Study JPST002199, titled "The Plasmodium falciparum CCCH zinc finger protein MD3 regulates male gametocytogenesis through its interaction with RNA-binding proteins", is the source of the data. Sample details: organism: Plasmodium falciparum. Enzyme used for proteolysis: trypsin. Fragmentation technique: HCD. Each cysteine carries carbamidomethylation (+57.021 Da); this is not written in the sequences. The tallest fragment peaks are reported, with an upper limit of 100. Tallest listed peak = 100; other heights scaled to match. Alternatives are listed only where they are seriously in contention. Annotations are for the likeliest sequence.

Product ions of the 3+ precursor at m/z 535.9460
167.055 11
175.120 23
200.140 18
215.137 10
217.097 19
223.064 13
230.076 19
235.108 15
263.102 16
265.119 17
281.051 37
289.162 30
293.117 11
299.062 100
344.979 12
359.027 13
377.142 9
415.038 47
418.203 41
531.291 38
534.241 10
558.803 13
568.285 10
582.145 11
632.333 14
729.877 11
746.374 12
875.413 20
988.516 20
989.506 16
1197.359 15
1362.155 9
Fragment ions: 175.12: y1, 289.16: y2, 418.20: y3, 531.29: y4, 632.33: y5, 746.37: y6, 875.41: y7, 988.52: y8, 558.80: y9 2+, 729.88: y12 2+, 263.10: b2, 377.14: b3, 235.11: a2
Peptide: FDNIKLENTIENR
Match probability: 99%
Modifications: none; Calculated mass: 1604.8158 Da; Precursor mass error: +0.2 ppm; Explained intensity: 40%; Residues whose order the peaks leave open: none